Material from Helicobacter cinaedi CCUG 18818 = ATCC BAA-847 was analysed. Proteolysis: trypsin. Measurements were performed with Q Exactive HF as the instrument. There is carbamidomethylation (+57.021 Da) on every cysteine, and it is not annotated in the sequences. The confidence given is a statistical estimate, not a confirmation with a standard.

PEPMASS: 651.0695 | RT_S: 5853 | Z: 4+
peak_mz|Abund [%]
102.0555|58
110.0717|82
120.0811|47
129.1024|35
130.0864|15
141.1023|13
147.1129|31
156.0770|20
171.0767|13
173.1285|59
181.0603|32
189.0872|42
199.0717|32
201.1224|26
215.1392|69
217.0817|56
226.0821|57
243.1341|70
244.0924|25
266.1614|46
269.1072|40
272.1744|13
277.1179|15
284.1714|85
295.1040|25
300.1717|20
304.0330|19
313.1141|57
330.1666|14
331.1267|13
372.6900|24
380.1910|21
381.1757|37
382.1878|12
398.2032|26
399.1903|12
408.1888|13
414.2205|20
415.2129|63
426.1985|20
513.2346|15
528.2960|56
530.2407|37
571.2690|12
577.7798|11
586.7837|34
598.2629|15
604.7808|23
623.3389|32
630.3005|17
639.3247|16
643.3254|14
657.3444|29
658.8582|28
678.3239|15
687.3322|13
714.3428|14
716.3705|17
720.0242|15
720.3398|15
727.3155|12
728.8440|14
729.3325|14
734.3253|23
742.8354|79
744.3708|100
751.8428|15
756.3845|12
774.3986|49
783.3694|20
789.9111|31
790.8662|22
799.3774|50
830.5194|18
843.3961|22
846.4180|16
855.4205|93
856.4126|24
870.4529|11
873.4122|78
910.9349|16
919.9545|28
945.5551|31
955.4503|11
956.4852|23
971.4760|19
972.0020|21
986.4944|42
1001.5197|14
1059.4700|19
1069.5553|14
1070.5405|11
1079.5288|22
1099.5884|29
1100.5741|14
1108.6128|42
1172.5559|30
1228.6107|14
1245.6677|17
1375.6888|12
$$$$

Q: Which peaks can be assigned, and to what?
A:
mz,ion
147.11,y1
284.17,y2
415.21,y3
528.30,y4
657.34,y5
744.37,y6
372.69,y6++
873.41,y7
986.49,y8
1099.59,y9
1228.61,y10
1375.69,y11
870.45,y14++
971.48,y16++
1079.53,y18++
720.02,y18+++
244.09,b2
331.13,b3
687.33,b12++
751.84,b13++
129.10,y1-H2O
130.09,y1-NH3
266.16,y2-H2O
639.32,y5-H2O
1070.54,y18-H2O++
226.08,b2-H2O
313.11,b3-H2O
426.20,b4-H2O
513.23,b5-H2O
604.78,b11-H2O++
678.32,b12-H2O++
742.84,b13-H2O++
799.38,b14-H2O++
856.41,b15-NH3++
102.06,a1
173.13,int(SL-CO)
189.09,int(SE-CO)
199.07,int(SE-H2O)
201.12,int(SL)
217.08,int(SE)
269.11,int(MH)
277.12,int(FE)
330.17,int(LSE)
382.19,int(IMH)
110.07,imm(H)
120.08,imm(F)

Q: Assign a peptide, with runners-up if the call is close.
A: ENSLSESDKVHFELLESEIMHK [very strong, 99%]
Looks chimeric with: IEMFDAHYDAVRPIFK, 3+, precursor 651.33. Ions: b2 243.13, y7 830.52, y8 945.56, y9 1108.61, y10 1245.67